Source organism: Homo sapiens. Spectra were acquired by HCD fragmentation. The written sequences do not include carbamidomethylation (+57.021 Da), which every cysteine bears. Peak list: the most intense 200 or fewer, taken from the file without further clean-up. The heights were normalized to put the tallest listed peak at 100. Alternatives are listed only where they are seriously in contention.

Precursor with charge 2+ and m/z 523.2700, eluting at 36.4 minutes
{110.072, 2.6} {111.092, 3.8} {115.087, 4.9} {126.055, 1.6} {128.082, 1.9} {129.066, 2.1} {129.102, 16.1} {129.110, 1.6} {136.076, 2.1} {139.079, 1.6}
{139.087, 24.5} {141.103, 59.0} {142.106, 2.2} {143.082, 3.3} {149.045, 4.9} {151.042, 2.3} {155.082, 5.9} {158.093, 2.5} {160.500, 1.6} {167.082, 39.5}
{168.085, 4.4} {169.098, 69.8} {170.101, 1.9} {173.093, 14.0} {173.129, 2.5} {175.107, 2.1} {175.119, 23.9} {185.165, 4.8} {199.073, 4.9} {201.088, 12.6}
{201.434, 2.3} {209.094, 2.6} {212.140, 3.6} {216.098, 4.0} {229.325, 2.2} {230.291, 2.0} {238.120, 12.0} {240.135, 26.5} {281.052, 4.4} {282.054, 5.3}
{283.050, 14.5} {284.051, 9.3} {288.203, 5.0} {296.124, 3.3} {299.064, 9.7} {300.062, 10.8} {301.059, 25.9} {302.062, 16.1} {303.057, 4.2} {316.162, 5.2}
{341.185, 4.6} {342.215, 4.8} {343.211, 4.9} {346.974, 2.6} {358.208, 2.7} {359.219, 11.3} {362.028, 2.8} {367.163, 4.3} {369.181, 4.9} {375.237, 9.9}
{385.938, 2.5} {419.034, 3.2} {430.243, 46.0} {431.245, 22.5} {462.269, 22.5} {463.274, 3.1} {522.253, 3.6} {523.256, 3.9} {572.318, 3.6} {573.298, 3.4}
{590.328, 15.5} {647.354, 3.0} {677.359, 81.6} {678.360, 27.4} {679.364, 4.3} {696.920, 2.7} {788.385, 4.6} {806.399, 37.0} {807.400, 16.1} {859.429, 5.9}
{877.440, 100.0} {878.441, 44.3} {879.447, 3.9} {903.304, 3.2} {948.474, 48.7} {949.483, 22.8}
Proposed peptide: PAAESQSSLR
Match probability: 99%
Modified residues: none | Mass error: +5.2 ppm | Explained intensity: 65% | Protein match: Band 4.1-like protein 2 (EPB41L2, O43491) | Observed mass: 1044.525 Da
Peaks accounted for: 115.09: int. AA-CO | 141.10: a2 | 142.11: a2+i | 143.08: int. AA | 158.09: y1-NH3 | 169.10: b2 | 170.10: b2+i | 173.09: int. AE-CO | 175.12: y1 | 201.09: int. AE | 212.14: a3 | 216.10: int. SQ | 240.14: b3 | 288.20: y2 | 341.19: a4 | 358.21: y3-NH3 | 369.18: b4 | 375.24: y3 | 462.27: y4 | 463.27: y4+i | 572.32: y5-H2O | 573.30: y5-NH3 | 590.33: y5 | 677.36: y6 | 678.36: y6+i | 679.36: y6+2i | 788.39: y7-H2O | 806.40: y7 | 807.40: y7+i | 859.43: y8-H2O | 877.44: y8 | 878.44: y8+i | 879.45: y8+2i | 948.47: y9 | 949.48: y9+i